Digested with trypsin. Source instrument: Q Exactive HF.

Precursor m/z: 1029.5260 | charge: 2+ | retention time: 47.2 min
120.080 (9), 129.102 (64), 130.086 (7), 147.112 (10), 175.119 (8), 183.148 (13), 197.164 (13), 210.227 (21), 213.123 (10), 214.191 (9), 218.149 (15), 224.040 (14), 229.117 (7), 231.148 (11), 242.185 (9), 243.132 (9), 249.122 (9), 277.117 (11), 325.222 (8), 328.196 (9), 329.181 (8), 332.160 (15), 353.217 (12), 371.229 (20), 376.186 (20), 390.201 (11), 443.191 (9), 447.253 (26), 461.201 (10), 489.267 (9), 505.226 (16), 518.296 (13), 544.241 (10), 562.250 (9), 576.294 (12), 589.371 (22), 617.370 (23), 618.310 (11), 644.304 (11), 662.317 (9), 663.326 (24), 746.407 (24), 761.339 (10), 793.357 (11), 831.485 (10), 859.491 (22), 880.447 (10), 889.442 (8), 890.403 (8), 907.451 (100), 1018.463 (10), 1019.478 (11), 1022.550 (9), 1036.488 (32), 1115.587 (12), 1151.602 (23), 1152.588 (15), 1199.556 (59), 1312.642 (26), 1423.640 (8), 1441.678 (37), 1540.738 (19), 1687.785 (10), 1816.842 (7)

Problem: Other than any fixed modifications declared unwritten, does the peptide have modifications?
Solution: Modifications to report: none.

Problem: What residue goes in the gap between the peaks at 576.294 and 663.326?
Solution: The spacing of 87.032 matches serine (S), whose residue mass is 87.032.

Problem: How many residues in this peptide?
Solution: The peptide has 17 residues.

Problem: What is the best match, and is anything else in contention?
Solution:
1. KIEFVEIYEPFSETQAK: 0.99

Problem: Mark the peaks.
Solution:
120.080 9 imm(F)
129.102 64 y1-H2O
130.086 7 y1-NH3
147.112 10 y1
175.119 8 unknown
183.148 13 unknown
197.164 13 unknown
210.227 21 unknown
213.123 10 unknown
214.191 9 a2
218.149 15 y2
224.040 14 unknown
229.117 7 internal VE
231.148 11 unknown
242.185 9 b2
243.132 9 internal IE
249.122 9 internal EF-CO
277.117 11 internal EF
325.222 8 unknown
328.196 9 y3-H2O
329.181 8 y3-NH3
332.160 15 internal PFS
353.217 12 b3-H2O
371.229 20 b3
376.186 20 internal EFV
390.201 11 internal IEF
443.191 9 unknown
447.253 26 y4
461.201 10 internal EPFS
489.267 9 internal IEFV
505.226 16 internal EFVE
518.296 13 b4
544.241 10 unknown
562.250 9 internal PFSET
576.294 12 y5
589.371 22 a5
617.370 23 b5
618.310 11 unknown
644.304 11 unknown
662.317 9 unknown
663.326 24 y6
746.407 24 b6
761.339 10 unknown
793.357 11 y7-NH3
831.485 10 unknown
859.491 22 b7
880.447 10 unknown
889.442 8 y8-H2O
890.403 8 unknown
907.451 100 y8
1018.463 10 unknown
1019.478 11 y9-NH3
1022.550 9 b8
1036.488 32 y9
1115.587 12 unknown
1151.602 23 b9
1152.588 15 unknown
1199.556 59 y10
1312.642 26 y11
1423.640 8 unknown
1441.678 37 y12
1540.738 19 y13
1687.785 10 unknown
1816.842 7 y15

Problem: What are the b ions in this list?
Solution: b2, b3, b4, b5, b6, b7, b8 and b9.